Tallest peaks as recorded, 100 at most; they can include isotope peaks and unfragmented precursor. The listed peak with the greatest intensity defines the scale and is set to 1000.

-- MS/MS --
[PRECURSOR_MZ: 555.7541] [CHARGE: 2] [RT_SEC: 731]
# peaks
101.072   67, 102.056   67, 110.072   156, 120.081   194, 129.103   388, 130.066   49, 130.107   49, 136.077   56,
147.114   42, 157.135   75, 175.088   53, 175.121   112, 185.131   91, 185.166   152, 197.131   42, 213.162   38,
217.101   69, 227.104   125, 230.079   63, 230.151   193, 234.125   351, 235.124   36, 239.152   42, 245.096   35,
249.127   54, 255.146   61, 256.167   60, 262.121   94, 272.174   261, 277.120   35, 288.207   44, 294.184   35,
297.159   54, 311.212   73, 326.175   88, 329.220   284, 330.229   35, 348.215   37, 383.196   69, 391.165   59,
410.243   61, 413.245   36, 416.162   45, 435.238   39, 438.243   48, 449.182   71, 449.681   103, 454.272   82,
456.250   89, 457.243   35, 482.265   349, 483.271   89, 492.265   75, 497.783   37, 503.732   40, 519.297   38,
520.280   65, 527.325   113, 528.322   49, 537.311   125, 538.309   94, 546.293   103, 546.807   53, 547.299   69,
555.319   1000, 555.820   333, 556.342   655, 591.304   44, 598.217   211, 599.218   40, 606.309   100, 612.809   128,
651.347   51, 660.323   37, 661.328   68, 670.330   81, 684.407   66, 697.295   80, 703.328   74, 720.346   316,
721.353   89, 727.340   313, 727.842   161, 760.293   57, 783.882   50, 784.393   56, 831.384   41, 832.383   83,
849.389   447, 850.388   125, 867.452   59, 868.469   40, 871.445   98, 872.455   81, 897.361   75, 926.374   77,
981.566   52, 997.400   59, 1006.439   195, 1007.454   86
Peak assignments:
m/z 175.12: y1 +R
m/z 272.17: y2 +P
m/z 435.24: y3 +Y
m/z 492.27: y4 +G
m/z 606.31: y5 +N
m/z 720.35: y6 +N
m/z 849.39: y7 +E
m/z 262.12: b2 +NF
m/z 391.17: b3 +E
m/z 255.15: y2-17
m/z 703.33: y6-17
m/z 831.38: y7-18
m/z 245.10: b2-17
m/z 234.13: a2
m/z 449.18: int NNGY
m/z 102.06: immonium E
m/z 120.08: immonium F
m/z 136.08: immonium Y
m/z 721.35: y6+i
m/z 850.39: y7+i
Proposed peptides:
* NFENNGYPR [0.99]
Molecular formula: C48H67N15O16; Calculated mass: 1109.4890 Da; Explained intensity: 24%; Bonds covered: 7 of 8; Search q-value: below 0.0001; Protein: ABC transporter (DEACI_2646, A0A8S0Y3E8); Residues: 262-270; Species: Acididesulfobacillus acetoxydans

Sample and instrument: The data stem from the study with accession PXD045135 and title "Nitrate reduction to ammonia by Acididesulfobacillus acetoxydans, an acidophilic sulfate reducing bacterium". The sample derives from Acididesulfobacillus acetoxydans. Sample details: strain: DSM 29876; material: cells; medium: anoxic basal medium with glycerol and yeast extract; time: mid-exponential phase; treatment: nitrate as electron acceptor (20 mM nitrate). Cleavage enzyme: trypsin. The instrument was Orbitrap Exploris 480, and the fragmentation method was HCD.